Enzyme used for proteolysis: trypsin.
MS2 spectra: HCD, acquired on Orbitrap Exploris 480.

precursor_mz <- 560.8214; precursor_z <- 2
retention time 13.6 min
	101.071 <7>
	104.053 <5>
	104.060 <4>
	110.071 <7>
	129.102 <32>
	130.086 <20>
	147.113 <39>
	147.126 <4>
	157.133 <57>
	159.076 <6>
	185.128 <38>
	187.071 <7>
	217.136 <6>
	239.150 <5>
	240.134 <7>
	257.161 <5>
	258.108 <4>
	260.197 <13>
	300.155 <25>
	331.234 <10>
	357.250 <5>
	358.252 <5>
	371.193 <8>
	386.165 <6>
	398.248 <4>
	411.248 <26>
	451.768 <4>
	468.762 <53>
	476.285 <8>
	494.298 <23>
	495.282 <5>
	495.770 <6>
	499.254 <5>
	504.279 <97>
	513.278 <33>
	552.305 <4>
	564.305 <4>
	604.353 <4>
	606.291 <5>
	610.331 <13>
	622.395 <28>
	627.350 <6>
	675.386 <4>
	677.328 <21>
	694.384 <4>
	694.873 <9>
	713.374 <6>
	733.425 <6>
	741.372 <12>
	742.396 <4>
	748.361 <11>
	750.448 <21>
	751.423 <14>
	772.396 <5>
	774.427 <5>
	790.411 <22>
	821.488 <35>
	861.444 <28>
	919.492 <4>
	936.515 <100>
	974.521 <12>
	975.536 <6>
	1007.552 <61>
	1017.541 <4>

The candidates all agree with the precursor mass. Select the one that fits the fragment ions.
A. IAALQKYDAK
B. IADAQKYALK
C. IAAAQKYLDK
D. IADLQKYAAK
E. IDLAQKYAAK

Choice B, IADAQKYALK. The b and y ion matches total 7 for A, 20 for B, 7 for C, 10 for D and 4 for E.

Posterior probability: 99%
Peak assignments:
ion	m/z
y1+	147.113
y2+	260.197
y3+	331.234
y4+	494.298
y5+	622.395
y6+	750.448
y7+	821.488
y7++	411.248
y8+	936.515
y8++	468.762
y9+	1007.552
y9++	504.279
b2+	185.128
b3+	300.155
b4+	371.193
b5+	499.254
b6+	627.350
b7+	790.411
b8+	861.444
b9+	974.521
y1-H2O+	129.102
y1-NH3+	130.086
y4-H2O+	476.285
y6-NH3+	733.425
y8-NH3+	919.492
y9-NH3++	495.770
b7-H2O+	772.396
a2+	157.133
precursor-NH3++	552.305
AD-CO internal	159.076
AD internal	187.071
QK internal	257.161
ADA internal	258.108
ADAQ internal	386.165
immonium Q	101.071